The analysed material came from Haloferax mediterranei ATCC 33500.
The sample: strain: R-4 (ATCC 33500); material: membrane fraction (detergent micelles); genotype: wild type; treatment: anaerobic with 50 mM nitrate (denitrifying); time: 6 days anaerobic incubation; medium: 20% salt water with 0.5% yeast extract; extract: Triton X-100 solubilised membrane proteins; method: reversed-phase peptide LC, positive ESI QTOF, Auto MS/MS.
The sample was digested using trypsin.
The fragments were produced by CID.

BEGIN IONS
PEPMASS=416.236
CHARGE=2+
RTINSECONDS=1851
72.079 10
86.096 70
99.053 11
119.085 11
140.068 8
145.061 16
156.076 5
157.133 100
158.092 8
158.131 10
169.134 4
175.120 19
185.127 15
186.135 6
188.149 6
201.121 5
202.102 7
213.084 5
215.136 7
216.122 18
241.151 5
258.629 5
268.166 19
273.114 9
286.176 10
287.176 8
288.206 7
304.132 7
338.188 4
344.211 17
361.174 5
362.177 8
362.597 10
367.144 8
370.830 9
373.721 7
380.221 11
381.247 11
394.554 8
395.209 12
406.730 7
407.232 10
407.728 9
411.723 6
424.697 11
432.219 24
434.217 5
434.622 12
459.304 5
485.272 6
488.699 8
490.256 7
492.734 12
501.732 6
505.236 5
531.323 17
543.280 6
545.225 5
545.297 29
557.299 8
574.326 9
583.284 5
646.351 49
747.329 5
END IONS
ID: GSLDK(carb)LR
Match probability: 75%
Ions assigned: 175.120 = y1+, 288.206 = y2+, 459.304 = y3+, 574.326 = y4+, 344.211 = y5++, 145.061 = b2+, 158.092 = y1-NH3+, 557.299 = y4-NH3+, 407.232 = prec-H2O++, 407.728 = prec-NH3++, 86.096 = imm. L/I